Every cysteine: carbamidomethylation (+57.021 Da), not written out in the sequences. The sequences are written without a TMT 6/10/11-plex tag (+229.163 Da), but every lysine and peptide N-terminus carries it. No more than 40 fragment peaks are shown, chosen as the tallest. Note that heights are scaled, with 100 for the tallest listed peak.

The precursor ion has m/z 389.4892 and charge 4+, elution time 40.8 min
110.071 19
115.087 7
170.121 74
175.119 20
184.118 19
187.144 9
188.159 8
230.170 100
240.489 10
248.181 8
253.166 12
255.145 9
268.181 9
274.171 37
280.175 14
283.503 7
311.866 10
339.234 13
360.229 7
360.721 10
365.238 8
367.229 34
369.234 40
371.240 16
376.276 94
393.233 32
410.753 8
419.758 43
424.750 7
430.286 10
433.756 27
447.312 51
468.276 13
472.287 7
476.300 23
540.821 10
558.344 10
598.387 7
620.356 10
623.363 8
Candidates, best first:
* HTLRELEAK - 99%
Elemental formula: C63[13C]8H121N17[15N]2O19 | Backbone bonds with an ion: 6 of 8 | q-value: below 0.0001 | Protein's organism: Mus musculus | Neutral mass: 1553.928 Da
Marked peaks:
intact tag 230.170
y1 376.276
y2 447.312
b4(2+) 369.234
b1 367.229
b5(2+) 433.756
b1(2+) 184.118
imm H 110.071
internal TLR 371.240
a1 339.234
b2 468.276
y3-H2O 558.344
b4-NH3(2+) 360.721
y2-NH3 430.286
b4-H2O(2+) 360.229
b5-H2O(2+) 424.750

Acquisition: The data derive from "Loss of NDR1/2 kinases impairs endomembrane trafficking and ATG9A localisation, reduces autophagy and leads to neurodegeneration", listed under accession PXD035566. Species sampled: Mus musculus. Cleaved with trypsin. Fragmentation: HCD; instrument: Orbitrap Eclipse.